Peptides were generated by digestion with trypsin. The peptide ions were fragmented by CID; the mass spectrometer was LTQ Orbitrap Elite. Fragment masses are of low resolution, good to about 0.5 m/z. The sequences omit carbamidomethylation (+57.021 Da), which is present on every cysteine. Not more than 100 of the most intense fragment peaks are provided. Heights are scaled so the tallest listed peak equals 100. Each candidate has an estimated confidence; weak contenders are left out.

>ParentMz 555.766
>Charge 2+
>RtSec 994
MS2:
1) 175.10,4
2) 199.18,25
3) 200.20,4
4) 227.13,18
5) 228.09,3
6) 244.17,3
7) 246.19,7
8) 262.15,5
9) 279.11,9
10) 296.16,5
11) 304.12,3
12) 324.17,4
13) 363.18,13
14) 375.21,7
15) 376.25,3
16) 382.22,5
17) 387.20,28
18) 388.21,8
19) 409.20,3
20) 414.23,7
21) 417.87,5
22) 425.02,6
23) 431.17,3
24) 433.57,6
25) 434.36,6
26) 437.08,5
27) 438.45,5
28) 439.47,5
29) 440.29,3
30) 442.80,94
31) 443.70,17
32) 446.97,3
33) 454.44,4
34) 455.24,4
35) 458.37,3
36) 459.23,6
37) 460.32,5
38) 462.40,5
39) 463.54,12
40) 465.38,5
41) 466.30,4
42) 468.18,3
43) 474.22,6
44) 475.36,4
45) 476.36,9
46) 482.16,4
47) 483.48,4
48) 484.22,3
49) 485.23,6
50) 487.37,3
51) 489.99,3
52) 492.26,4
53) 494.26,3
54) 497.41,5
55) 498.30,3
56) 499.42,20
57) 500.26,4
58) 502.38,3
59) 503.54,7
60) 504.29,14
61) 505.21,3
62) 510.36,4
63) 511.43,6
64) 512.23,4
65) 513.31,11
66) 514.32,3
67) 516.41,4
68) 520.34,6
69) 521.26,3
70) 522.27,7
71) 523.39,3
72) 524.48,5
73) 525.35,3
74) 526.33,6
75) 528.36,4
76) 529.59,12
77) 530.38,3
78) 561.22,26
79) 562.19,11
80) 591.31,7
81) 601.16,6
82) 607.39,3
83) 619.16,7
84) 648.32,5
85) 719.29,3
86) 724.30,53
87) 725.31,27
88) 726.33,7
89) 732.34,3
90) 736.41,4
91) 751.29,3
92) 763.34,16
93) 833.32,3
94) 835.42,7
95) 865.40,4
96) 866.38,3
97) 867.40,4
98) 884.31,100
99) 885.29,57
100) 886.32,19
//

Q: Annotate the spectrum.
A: 175.10 [y(1) +R] | 246.19 [y(2) +A] | 375.21 [y(3) +E] | 504.29 [y(4) +E] | 561.22 [y(5) +G] | 724.30 [y(6) +Y] | 884.31 [y(7) +C] | 442.80 [y(7) 2+] | 499.42 [y(8) 2+ +I] | 227.13 [b(2) +II] | 387.20 [b(3) +C] | 736.41 [b(6) +YGE] | 865.40 [b(7) +E] | 199.18 [a(2)] | 388.21 [b(3) isotope] | 505.21 [y(4) isotope] | 562.19 [y(5) isotope] | 725.31 [y(6) isotope] | 885.29 [y(7) isotope]

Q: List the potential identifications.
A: {"IICYGEEAR": "99%"}

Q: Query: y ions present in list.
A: y1, y2, y3, y4, y5, y6, y7 and y8.